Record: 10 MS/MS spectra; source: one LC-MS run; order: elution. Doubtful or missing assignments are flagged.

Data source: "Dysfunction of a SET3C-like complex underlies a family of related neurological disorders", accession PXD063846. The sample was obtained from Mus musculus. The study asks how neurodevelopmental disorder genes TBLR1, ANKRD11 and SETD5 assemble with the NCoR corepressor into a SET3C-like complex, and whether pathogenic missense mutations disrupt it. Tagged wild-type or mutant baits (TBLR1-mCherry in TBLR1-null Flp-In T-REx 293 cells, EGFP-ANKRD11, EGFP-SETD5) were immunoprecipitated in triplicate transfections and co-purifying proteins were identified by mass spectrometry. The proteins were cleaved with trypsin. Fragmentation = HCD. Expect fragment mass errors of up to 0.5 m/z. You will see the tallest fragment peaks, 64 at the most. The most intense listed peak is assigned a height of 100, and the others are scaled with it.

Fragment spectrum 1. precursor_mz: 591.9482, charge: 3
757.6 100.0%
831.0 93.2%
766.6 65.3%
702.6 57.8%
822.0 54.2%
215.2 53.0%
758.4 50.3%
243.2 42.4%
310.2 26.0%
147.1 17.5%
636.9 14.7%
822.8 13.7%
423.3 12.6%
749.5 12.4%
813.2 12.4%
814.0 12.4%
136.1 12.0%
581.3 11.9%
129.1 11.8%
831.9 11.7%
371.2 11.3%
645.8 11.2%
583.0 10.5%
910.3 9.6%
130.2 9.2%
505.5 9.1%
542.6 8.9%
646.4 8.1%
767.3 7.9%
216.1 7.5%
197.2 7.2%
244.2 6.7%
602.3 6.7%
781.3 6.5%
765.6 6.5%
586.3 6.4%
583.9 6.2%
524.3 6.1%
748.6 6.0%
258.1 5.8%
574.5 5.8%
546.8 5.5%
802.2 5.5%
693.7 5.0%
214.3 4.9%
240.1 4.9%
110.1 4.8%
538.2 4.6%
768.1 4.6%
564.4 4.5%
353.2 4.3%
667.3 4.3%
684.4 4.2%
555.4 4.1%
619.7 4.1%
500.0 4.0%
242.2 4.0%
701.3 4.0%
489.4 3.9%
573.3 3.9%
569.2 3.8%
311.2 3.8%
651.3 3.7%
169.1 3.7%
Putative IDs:
  IEQLQ(deam)NHENEDIYK, 0.75
  IEQLQN(deam)HENEDIYK, 0.25
Annotation for the leading candidate: y13++ 831.0, y12++ 766.6, y11++ 702.6, y13-H2O++ 822.0, a2 215.2, b2 243.2, y2 310.2, y1 147.1, y10-H2O++ 636.9, y3 423.3, imm Y 136.1, y9++ 581.3, y1-H2O 129.1, b3 371.2, y10++ 645.8, y7 910.3, y6 781.3, y8++ 524.3, imm H 110.1, b3-H2O 353.2, y5 667.3

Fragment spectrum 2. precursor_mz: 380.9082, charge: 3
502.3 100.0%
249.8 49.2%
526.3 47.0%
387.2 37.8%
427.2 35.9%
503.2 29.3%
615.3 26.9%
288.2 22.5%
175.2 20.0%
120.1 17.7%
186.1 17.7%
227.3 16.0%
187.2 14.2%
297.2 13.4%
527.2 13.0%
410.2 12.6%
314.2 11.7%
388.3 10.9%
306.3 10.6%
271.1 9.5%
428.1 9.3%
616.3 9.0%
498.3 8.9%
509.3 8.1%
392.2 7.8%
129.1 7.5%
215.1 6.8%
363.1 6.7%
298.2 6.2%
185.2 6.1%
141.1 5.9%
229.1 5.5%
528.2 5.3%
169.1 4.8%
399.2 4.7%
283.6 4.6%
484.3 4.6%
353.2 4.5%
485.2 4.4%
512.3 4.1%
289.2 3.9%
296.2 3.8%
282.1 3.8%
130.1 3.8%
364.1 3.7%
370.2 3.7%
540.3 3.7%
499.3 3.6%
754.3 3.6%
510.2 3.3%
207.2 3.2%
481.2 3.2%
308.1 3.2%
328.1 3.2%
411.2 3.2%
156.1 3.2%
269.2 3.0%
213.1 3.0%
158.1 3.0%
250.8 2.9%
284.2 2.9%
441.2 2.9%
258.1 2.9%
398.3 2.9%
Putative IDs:
  (cam)-GAKLVIDVIR, 0.65
  GAK(cam)LVIDVIR, 0.10
Annotation for the leading candidate: y4 502.3, b5 526.3, y3 387.2, b4 or b8++ 427.2, y4 isotope 503.2, y5 615.3, y2 288.2, y1 175.2, b2 186.1, b3-NH3 297.2, b5 isotope 527.2, b4-NH3 410.2, b3 314.2, y3 isotope 388.3, y2-NH3 271.1, y5 isotope 616.3, b5-NH3 509.3, y3-NH3 370.2, b5-NH3 isotope 510.2, b4-NH3 isotope 411.2

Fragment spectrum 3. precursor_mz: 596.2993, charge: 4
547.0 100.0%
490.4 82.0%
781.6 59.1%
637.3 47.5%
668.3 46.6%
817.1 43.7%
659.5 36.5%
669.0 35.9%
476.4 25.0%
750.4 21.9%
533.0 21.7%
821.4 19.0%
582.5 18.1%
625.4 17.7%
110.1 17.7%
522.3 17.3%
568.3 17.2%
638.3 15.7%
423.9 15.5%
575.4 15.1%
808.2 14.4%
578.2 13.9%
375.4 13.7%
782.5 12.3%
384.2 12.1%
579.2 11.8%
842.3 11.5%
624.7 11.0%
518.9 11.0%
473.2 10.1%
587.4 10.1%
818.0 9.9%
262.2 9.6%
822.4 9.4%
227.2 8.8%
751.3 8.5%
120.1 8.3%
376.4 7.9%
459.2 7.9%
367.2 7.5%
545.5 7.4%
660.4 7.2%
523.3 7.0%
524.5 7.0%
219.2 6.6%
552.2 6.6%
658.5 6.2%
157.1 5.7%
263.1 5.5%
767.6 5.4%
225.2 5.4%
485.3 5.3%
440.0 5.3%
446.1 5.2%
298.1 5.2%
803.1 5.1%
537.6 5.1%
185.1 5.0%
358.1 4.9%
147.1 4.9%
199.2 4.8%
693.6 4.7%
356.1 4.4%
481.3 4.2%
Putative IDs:
  FVHSENQH(cam)LVSPEALDFLDK, 0.65
Annotation: b13++ 781.6, y5 637.3, b11++ 668.3, b14++ 817.1, b11-H2O++ 659.5, y6 750.4, y7 821.4, imm H 110.1, y4 522.3, y10++ 568.3, y5 isotope 638.3, b9++ 575.4, b3 384.2, b7 842.3, b10++ 624.7, b8++ 518.9, y2 262.2, y7 isotope 822.4, y6 isotope 751.3, imm F 120.1, y4 isotope 523.3, a2 219.2, y1 147.1

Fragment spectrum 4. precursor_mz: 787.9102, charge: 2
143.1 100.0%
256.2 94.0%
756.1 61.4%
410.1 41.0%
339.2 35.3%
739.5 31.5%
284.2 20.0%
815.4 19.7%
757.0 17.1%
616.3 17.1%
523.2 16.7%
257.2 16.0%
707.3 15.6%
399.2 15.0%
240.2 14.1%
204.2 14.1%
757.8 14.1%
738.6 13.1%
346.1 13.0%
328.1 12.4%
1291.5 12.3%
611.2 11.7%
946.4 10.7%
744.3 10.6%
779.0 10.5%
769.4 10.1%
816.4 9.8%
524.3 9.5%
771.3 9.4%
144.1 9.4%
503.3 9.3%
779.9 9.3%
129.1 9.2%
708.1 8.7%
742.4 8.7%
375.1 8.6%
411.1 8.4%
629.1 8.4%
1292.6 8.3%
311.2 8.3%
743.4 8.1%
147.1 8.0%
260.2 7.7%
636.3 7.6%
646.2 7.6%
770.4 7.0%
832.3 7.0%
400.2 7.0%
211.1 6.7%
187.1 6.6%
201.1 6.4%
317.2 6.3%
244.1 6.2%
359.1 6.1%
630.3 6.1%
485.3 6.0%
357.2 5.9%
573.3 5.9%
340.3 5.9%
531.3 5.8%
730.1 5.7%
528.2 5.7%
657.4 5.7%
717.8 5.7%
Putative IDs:
  (cam)-IIDETMAQLQDLK, 0.70
Annotation: a1 143.1, a2 256.2, b2 284.2, y7 815.4, y5 616.3, b3 399.2, y11 1291.5, b5-H2O 611.2, y8 946.4, y6 744.3, precursor-H2O++ 779.0, y7 isotope 816.4, y4 503.3, y1-H2O 129.1, b6-H2O 742.4, y3 375.1, b5 629.1, y11 isotope 1292.6, y1 147.1, y2 260.2, y11++ 646.2, y4-H2O 485.3, y3-H2O 357.2, b4 528.2

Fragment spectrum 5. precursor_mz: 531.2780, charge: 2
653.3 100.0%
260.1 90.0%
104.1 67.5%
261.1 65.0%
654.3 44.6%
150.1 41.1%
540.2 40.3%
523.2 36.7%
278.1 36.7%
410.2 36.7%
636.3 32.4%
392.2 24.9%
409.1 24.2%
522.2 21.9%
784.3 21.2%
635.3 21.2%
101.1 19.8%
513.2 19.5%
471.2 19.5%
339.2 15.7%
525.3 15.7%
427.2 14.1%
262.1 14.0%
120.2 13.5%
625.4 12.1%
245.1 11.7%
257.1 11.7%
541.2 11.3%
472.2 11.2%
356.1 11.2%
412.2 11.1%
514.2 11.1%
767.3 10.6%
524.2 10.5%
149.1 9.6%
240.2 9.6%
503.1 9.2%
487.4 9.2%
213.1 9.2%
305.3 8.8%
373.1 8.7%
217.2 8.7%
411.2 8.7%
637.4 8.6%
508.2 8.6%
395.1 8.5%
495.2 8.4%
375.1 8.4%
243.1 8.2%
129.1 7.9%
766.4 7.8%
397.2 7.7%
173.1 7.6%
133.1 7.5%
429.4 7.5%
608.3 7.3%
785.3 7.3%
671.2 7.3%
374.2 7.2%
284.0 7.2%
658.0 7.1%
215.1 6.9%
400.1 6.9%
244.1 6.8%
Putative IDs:
  QQVALLMQM, 0.99
Matched intensity: 57%; Cleavages seen: 7 of 8
Annotation: b6 653.3, y2-H2O 260.1, imm M 104.1, b6 isotope 654.3, y1 150.1, b5 540.2, y2 278.1, b4-NH3 410.2, y3-NH3 392.2, y3 409.1, b7 784.3, y5 635.3, a1 101.1, b3-NH3 339.2, b4 427.2, b2 257.1, b5 isotope 541.2, b3 356.1, b7-NH3 767.3, b2-NH3 240.2, b4-NH3 isotope 411.2, b7-H2O 766.4, b7 isotope 785.3

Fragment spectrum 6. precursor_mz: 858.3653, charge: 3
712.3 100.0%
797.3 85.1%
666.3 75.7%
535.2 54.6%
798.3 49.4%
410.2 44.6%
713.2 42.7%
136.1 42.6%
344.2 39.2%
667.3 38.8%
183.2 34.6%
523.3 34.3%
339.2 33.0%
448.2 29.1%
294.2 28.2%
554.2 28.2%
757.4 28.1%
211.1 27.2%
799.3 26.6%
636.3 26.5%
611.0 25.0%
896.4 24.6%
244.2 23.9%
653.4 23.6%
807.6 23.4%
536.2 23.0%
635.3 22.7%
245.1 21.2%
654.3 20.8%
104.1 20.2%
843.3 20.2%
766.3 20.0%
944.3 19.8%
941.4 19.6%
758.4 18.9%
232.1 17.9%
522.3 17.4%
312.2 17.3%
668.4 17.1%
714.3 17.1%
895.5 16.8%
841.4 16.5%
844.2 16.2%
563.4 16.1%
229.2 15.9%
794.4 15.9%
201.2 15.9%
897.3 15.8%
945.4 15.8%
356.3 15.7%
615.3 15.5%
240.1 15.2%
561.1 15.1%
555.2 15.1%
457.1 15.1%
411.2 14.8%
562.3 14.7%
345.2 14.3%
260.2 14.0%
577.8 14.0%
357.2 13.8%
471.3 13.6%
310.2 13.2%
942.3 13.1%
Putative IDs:
  GTSLM(ox)EDDEEPIVEDVMMSSEGR picked at isotope +1, 0.90
Matched intensity: 29%; Cleavages seen: 8 of 22
Annotation: y7 797.3, y6 666.3, y5 535.2, y7 isotope 798.3, y3-NH3 344.2, y4 448.2, b11++ 611.0, y8 896.4, y5 isotope 536.2, b6 635.3, imm M 104.1, y2 232.1, y8 isotope 897.3

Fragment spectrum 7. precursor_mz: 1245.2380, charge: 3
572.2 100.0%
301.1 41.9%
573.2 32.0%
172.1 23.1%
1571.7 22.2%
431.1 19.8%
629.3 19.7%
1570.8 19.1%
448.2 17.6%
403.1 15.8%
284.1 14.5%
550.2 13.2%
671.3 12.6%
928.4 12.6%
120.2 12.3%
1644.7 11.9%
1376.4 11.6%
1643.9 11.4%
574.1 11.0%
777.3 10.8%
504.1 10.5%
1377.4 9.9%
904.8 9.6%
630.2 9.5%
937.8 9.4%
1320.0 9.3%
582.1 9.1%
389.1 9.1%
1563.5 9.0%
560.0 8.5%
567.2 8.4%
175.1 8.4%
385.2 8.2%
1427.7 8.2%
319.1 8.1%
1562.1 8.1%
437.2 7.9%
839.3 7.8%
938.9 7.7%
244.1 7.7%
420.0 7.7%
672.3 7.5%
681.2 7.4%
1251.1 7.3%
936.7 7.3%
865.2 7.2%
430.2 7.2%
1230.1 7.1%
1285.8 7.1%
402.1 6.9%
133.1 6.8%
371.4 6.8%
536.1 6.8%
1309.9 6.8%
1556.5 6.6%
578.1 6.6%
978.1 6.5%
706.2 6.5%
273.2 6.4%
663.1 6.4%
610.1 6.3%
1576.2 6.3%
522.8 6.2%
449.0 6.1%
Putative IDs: none found

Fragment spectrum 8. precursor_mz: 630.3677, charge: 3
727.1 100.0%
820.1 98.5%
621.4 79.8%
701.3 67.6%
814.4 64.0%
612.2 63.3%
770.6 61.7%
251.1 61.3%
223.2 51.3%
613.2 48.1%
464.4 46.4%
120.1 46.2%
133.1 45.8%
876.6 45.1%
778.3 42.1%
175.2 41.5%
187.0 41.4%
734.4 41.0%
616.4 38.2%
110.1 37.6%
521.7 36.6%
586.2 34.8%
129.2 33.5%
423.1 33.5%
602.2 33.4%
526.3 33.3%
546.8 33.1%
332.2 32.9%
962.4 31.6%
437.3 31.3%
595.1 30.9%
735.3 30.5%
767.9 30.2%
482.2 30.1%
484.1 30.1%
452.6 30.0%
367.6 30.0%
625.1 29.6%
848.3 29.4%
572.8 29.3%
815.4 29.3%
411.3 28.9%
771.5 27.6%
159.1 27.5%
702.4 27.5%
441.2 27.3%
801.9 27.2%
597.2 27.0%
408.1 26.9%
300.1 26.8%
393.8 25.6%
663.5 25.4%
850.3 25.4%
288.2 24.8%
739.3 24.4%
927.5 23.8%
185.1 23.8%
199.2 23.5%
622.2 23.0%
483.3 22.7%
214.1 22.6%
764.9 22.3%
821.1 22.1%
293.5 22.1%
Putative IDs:
  HLVSPEALDLLDK(cam)LLR, 0.70
Annotation: y12++ 727.1, y14++ 820.1, y5 701.3, y6 814.4, y13++ 770.6, b2 251.1, a2 223.2, y7++ 464.4, y15++ 876.6, y1 175.2, b7 734.4, imm H 110.1, y8++ 521.7, y4 586.2, b6++ or b3-H2O 332.2, b4 437.3, b11++ 595.1, b9++ 482.2, y11+++ 452.6, b7++ 367.6, y6 isotope 815.4, y5 isotope 702.4, b14++ 801.9, y2 288.2, y7 927.5

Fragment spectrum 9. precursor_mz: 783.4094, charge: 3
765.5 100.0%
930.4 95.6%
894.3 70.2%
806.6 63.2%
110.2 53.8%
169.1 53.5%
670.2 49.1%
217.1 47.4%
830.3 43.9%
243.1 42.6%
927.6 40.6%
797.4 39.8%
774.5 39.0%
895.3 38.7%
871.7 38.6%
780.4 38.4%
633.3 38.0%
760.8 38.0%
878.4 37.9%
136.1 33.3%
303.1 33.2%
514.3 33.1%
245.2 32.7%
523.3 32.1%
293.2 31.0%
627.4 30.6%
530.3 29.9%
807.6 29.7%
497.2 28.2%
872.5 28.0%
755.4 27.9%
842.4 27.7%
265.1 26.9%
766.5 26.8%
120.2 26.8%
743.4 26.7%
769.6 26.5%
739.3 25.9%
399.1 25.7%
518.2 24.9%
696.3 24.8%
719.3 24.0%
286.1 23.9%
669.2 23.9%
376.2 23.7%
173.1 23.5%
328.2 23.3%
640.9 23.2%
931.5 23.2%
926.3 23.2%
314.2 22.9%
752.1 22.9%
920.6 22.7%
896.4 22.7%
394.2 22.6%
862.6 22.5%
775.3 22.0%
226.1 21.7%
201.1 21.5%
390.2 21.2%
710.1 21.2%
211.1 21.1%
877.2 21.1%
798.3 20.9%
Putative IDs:
  LMTALVNVALNLSINM(ox)DNTQR picked at isotope +1, 0.90
Matched intensity: 23%; Cleavages seen: 11 of 20
Annotation: y7 894.3, a2 217.1, y7 isotope 895.3, y6 780.4, y5 633.3, y2 303.1, b10++ 514.3, b2 245.2, b12++ 627.4, b5 530.3, b8 842.4, b7 743.4, y4 518.2, b3-H2O 328.2

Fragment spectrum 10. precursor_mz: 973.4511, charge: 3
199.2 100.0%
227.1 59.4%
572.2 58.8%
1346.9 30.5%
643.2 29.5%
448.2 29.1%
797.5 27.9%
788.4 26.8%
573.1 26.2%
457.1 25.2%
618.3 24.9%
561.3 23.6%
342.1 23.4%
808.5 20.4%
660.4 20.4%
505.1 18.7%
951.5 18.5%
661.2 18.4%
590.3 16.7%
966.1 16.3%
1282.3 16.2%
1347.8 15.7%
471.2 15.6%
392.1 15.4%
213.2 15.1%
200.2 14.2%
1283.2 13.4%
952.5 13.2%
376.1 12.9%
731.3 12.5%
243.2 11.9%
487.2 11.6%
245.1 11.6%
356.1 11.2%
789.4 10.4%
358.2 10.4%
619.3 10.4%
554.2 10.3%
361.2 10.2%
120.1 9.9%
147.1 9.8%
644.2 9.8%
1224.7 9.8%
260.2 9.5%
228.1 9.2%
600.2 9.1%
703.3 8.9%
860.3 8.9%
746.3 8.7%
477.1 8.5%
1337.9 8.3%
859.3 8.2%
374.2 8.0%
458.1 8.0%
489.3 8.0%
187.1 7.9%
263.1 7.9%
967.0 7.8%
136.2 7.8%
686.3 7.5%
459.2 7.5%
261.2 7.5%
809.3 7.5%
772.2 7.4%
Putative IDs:
  LLEDFLQEGEEPDEDDAYQVLSTLK and a sodium ion in place of a proton (+21.982 Da), position not fixed by the fragments, 0.90
Annotation: a2 199.2, b2 227.1, y23++ 1346.9, y4 448.2, y7 788.4, b5 618.3, y5 561.3, y14++ 808.5, y6 660.4, y8 951.5, a5 590.3, y17++ 966.1, y22++ 1282.3, b4 471.2, y8 isotope 952.5, b6 731.3, b3 356.1, y7 isotope 789.4, b5 isotope 619.3, y3 361.2, imm F 120.1, y1 147.1, y21++ 1224.7, y2 260.2, b5-H2O 600.2, b7 859.3, imm Y 136.2